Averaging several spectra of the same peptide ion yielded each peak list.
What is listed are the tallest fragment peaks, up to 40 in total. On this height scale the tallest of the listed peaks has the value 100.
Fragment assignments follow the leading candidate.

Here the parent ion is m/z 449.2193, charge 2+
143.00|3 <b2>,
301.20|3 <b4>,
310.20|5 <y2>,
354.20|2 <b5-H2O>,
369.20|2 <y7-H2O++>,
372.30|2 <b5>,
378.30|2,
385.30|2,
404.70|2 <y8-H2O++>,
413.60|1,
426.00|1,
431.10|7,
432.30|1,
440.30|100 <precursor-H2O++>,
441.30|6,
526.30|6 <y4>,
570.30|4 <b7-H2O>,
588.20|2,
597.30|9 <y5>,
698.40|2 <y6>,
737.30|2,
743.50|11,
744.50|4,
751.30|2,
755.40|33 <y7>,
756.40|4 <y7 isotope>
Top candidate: AAGTASEYK
Confidence in the match: very strong
Also possible: none in contention
Elemental formula: C38H60N10O15 | Matched intensity: 82% | Organism: Schizosaccharomyces pombe

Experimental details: Sample source (organism): Schizosaccharomyces pombe. Peptide fragmentation: CID. The fragment scans are low resolution (about ±0.5 m/z).